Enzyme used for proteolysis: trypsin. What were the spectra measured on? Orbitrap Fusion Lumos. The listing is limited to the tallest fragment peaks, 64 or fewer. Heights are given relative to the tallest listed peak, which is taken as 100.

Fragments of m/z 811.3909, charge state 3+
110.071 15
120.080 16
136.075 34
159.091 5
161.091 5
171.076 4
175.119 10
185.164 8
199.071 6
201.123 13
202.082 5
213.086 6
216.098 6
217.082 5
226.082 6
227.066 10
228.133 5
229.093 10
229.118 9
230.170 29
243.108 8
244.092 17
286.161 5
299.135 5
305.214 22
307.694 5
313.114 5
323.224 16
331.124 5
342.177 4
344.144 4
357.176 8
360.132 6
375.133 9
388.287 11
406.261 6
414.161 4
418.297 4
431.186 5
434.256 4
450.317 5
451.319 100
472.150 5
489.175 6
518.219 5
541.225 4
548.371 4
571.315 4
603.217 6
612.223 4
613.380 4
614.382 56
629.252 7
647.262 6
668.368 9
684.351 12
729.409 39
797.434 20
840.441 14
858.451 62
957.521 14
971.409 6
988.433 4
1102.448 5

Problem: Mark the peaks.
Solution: 451.319 -> y1, 614.382 -> y2, 307.694 -> y2++, 729.409 -> y3, 858.451 -> y4, 957.521 -> y5, 431.186 -> b4, 518.219 -> b5, 647.262 -> b6, 988.433 -> b9, 840.441 -> y4-H2O, 171.076 -> b2-H2O, 299.135 -> b3-H2O, 414.161 -> b4-NH3, 629.252 -> b6-H2O, 971.409 -> b9-NH3, 1102.448 -> b10-NH3, 161.091 -> a2, 199.071 -> int SE-H2O, 201.123 -> int DL-CO, 202.082 -> int NS, 216.098 -> int SQ, 217.082 -> int SE, 228.133 -> int LN, 229.093 -> int NN, 229.118 -> int DL, 243.108 -> int QN, 244.092 -> int QD, 313.114 -> int NSE-H2O, 331.124 -> int NSE, 342.177 -> int LNN, 344.144 -> int VED, 357.176 -> int ELN, 360.132 -> int NNM, 375.133 -> int MQD, 489.175 -> int NMQD, 136.075 -> imm(Y), 305.214 -> intact tag

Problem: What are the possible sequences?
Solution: TSQNSELNNMQDLVEDYK[TMTpro] - very strong, 99%